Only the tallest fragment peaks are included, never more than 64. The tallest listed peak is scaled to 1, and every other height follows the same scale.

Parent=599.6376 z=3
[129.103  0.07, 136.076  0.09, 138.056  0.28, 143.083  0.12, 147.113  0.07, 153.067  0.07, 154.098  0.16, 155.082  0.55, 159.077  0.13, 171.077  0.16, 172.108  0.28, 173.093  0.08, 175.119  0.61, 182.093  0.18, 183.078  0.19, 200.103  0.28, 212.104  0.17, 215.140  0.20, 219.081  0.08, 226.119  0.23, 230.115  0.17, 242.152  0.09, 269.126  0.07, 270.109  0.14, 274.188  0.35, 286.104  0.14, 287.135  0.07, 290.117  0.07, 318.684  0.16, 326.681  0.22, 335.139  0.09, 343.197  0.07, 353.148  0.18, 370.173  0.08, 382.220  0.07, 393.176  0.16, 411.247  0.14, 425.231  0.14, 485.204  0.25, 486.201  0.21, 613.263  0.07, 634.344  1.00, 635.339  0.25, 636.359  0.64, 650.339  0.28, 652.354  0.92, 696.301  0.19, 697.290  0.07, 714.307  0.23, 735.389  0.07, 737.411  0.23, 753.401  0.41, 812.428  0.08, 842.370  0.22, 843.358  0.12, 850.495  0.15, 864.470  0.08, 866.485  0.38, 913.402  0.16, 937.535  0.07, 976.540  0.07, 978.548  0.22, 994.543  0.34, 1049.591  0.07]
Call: QASTDAGTAGALTP[Oxidation]QHVR
Posterior probability: 55%
Alternative assignments: QASTDAGTAGALTPQH[Oxidation]VR (confidence 15%)
Observed mass: 1795.891 Da
Identified fragments (first sequence): 155.082 -> internal TA-H2O | 159.077 -> internal AS | 172.108 -> a2 | 173.093 -> internal TA | 175.119 -> y1 | 182.093 -> b2-H2O | 183.078 -> b2-NH3 | 200.103 -> b2 | 212.104 -> internal AGT-H2O | 215.140 -> internal LT | 230.115 -> internal AGT | 242.152 -> internal GAL | 269.126 -> b3-H2O | 270.109 -> b3-NH3 | 274.188 -> y2 | 287.135 -> b3 | 326.681 -> y5²⁺ | 343.197 -> internal GALT | 370.173 -> b4-H2O | 411.247 -> y3 | 425.231 -> y7-NH3²⁺ | 485.204 -> b5-H2O | 613.263 -> b7-H2O | 652.354 -> y5 | 714.307 -> b8-H2O | 735.389 -> y6-H2O | 753.401 -> y6 | 842.370 -> b10-H2O | 843.358 -> b10-NH3 | 866.485 -> y7 | 913.402 -> b11-H2O | 976.540 -> y9-H2O | 994.543 -> y9

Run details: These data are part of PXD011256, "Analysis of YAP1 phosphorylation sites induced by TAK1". The sample originates from Homo sapiens. enzyme=trypsin. How were the spectra acquired? On LTQ Orbitrap Elite, using HCD.